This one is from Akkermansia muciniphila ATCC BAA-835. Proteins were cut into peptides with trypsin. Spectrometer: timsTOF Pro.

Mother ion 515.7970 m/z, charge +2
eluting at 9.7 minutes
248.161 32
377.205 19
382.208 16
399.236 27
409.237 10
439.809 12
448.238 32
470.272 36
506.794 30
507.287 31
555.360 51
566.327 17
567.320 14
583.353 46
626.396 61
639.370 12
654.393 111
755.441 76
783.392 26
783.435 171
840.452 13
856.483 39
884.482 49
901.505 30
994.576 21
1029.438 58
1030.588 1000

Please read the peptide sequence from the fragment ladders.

Precursor (2+) at m/z 515.7970: neutral mass 1029.579 Da.

From the C-terminus, the y series, with water plus one proton (19.018) as its origin:
y2 248.161: +229.143 = a gap that may be K + T (this step gives no order)
y3 377.205: +129.044 = E
y4 448.238: +71.033 = A
Delta (MH+ - last y): 582.35 = an open gap

b series, N-terminal residue first, counted from a proton (1.007):
b ion 399.236: +398.229 = an open gap
b ion 470.272: +71.036 = A
b ion 583.353: +113.081 = L/I
b ion 654.393: +71.040 = A
b ion 783.435: +129.042 = E
b ion 884.482: +101.047 = T
The gap from the last b ion to the whole peptide (MH+, less water) is 128.09, which corresponds to K

The steps fix <398.229>ALAETK, where a mass stands for residues that they leave open. L stands for leucine or isoleucine, which have the same mass.

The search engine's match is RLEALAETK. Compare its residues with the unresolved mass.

398.229 = RLE (calculated 398.228)
Peptide mass: 1029.582 Da (calculated).

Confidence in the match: confident, 99%
Peak annotations: 1030.59 (precursor) | 783.44 (b7) | 654.39 (b6) | 755.44 (a7) | 626.40 (a6) | 555.36 (a5) | 884.48 (b8) | 583.35 (b5) | 856.48 (y8-H2O) | 470.27 (b4) | 248.16 (y2) | 448.24 (y4) | 507.29 (precursor-NH3++) | 506.79 (precursor-H2O++) | 399.24 (b3) | 377.21 (y3) | 566.33 (b5-NH3) | 382.21 (b3-NH3)